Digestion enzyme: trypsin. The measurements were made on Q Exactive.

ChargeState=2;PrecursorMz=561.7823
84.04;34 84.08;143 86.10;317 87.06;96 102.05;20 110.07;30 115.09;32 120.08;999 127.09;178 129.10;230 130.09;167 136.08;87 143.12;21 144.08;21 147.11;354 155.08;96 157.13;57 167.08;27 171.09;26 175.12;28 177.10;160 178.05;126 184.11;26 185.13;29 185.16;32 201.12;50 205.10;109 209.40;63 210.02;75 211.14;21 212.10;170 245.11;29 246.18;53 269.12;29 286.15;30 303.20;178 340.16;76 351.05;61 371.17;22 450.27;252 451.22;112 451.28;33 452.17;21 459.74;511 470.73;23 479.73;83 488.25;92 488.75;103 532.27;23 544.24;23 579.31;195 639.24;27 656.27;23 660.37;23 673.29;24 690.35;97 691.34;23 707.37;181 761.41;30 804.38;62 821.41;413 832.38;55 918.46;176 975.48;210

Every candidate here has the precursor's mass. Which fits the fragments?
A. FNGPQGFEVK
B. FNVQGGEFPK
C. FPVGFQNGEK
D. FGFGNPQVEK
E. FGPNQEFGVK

Best fit: E
Matching b and y ions: 7 for A, 3 for B, 3 for C, 6 for D and 13 for E.

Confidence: confident
Peaks accounted for:
ion	m/z
y1+ +K	147.11
y2+ +V	246.18
y3+ +G	303.20
y4+ +F	450.27
y5+ +E	579.31
y6+ +Q	707.37
y7+ +N	821.41
y8+ +P	918.46
y8++	459.74
y9+ +G	975.48
y9++	488.25
b2+ +FG	205.10
b6+	673.29
y1-H2O+	129.10
y1-NH3+	130.09
y6-NH3+	690.35
y7-NH3+	804.38
y9-NH3++	479.73
b6-NH3+	656.27
a2+	177.10
int. GP-CO	127.09
int. GP	155.08
int. PN-CO	184.11
int. PN	212.10
int. GPN	269.12
int. PNQ	340.16
imm E-H2O	84.04
imm K-NH3	84.08
imm N	87.06
imm E	102.05
imm F	120.08
y9++ isotope	488.75